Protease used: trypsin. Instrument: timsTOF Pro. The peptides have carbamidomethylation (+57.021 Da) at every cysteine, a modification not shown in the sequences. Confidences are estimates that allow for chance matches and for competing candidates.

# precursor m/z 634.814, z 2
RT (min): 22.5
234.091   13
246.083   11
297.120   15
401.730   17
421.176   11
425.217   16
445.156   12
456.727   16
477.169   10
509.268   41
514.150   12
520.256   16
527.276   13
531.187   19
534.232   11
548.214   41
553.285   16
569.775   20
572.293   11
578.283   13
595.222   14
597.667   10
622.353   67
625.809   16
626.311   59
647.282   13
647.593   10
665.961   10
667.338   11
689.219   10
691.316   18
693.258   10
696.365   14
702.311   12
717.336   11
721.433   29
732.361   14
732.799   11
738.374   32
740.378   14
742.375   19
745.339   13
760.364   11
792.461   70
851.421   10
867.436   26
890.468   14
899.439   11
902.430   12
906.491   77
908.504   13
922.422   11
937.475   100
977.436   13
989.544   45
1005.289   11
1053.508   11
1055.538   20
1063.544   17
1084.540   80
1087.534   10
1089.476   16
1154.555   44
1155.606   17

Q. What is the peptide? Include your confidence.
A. {"NTM[Oxidation]NAVIAYQK": 0.99}

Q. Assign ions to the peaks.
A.
* 477.169 = b(4)+
* 509.268 = y(4)+
* 527.276 = y(9)++
* 531.187 = b(5)-NH3+
* 548.214 = b(5)+
* 622.353 = y(5)+
* 625.809 = prec-H2O++
* 626.311 = prec-NH3++
* 647.282 = b(6)+
* 696.365 = b(7)-CH4SO+
* 721.433 = y(6)+
* 760.364 = b(7)+
* 792.461 = y(7)+
* 906.491 = y(8)+
* 977.436 = b(9)-NH3+
* 989.544 = y(9)-CH4SO+

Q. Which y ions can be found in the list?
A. y4, y5, y6, y7, y8 and y9.

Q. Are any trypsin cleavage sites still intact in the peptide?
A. No missed sites.

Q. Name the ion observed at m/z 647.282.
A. That's b(6)+ at m/z 647.282, in other words the first 6 residues (NTMNAV), charge 1+.

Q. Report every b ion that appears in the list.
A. b4, b5, b6 and b7.